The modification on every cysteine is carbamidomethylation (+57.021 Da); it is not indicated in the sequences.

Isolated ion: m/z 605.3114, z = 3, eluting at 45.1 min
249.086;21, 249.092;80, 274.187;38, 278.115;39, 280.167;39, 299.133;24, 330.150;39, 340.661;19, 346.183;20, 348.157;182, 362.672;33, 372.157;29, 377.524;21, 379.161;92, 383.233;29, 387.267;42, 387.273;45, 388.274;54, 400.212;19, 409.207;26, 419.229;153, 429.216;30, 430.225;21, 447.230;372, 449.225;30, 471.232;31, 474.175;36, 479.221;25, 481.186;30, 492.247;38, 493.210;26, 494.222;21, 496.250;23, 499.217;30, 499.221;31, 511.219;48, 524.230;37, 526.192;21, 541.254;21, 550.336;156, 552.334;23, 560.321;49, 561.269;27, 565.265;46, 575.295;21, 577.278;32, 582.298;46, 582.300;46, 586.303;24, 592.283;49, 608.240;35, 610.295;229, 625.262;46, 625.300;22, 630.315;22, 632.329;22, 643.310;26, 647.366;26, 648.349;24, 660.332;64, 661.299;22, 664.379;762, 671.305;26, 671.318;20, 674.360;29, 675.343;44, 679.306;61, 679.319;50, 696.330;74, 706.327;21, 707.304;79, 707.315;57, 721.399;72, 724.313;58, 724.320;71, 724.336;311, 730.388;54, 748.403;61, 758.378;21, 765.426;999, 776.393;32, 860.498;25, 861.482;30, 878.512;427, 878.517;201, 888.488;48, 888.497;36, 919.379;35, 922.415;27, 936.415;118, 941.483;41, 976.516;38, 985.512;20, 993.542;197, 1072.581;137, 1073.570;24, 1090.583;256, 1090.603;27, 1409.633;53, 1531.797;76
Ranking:
#1 TM[+15.9949]VVYNPDITNYIVR | 99%
Molecular formula: C81H128N20O25S
Theoretical neutral mass: 1812.9080 Da
Intensity explained: 66%
Order not fixed by the main ion series: T1-M2, V14-R15
Peak identities:
b2+	249.092
y2+	274.187
int. YN	278.115
b3-H2O+	330.150
int. M[+15.9949]VV	346.183
b3+	348.157
int. TNY	379.161
b4-CH4SO+	383.233
y3+	387.273
b4-H2O+	429.216
b4+	447.230
int. ITNY	492.247
y4+	550.336
a5+	582.298
b5-H2O+	592.283
b5+	610.295
y5+	664.379
y11-H2O++	675.343
b6-H2O+	706.327
b6-NH3+	707.304
b6+	724.336
y6-NH3+	748.403
y6+	765.426
y7-H2O+	860.498
y7-NH3+	861.482
y7+	878.512
b8-NH3+	919.379
b8+	936.415
y8-NH3+	976.516
y8+	993.542
y9-H2O+	1072.581
y9-NH3+	1073.570
y9+	1090.583
b12-H2O+	1409.633

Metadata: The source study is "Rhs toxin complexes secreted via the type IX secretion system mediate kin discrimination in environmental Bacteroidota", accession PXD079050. Derived from Chryseobacterium nematophagum. Recorded for this sample: material: culture supernatant (secreted proteins); genotype: wild type; time: overnight culture; extract: TCA precipitation. The proteins had been digested by trypsin. The mass spectrometer used for acquisition was timsTOF HT.